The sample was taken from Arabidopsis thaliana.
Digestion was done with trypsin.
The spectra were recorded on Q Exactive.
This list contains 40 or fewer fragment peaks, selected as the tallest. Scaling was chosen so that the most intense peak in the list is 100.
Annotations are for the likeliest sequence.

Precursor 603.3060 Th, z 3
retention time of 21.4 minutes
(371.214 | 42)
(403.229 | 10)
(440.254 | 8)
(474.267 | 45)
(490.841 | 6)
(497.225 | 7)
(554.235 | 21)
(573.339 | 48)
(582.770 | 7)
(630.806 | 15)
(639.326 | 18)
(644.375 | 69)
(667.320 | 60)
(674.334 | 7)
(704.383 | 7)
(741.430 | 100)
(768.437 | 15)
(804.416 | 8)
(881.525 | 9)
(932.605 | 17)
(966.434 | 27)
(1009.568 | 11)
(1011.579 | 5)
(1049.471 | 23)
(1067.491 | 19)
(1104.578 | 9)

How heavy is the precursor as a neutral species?
Computed: 1806.896 Da. Method: (m/z − 1.00728) × 3.

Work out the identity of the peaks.
y3 +VER (403.229), y4 +A (474.267), y5 +V (573.339), y6 +A (644.375), y7 +P (741.430), y7++ (371.214), b4 (497.225), b5 +G (554.235), b6 +L (667.320), b9 +PSD (966.434), b10 +T (1067.491), b11++ +P (582.770), b10-H2O (1049.471), a6 (639.326)

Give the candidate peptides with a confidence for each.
{"LMDHGLPSDTPAVAVER": 0.99}